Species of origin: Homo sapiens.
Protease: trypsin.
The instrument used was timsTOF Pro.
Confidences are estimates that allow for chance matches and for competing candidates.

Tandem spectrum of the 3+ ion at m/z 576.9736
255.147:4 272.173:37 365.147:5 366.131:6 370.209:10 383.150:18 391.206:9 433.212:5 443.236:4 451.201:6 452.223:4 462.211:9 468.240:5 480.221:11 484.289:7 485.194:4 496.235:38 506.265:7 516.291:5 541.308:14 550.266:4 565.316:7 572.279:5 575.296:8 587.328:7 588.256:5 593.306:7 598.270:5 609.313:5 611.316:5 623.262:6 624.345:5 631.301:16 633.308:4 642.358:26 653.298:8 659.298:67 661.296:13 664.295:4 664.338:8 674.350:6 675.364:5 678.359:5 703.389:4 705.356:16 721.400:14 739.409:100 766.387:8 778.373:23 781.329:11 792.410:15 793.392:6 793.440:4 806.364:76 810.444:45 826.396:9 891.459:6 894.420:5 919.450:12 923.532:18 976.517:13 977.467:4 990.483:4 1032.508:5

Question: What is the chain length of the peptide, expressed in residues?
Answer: 15 residues.

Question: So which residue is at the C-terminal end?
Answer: Lysine, written K.

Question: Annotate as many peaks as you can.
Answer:
739.409	y7
806.364	b6
659.298	b5
810.444	y8
496.235	b4
642.358	y6
778.373	a6
383.150	b3
923.532	y9
631.301	a5
721.400	y7-H2O
541.308	y5
919.450	b7
480.221	int PTGHS
370.209	y7++
484.289	y4
593.306	int PTGHSL
451.201	int C(+71.04)LY
891.459	a7
468.240	a4
624.345	y6-H2O
598.270	int C(+71.04)LYF
990.483	b8

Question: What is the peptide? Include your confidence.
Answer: HAC(+71.04)LYFIAPTGHSLK (very high, 99%)

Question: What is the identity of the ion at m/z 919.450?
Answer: m/z 919.450, ion b7, the first 7 residues (HACLYFI), charge 1+.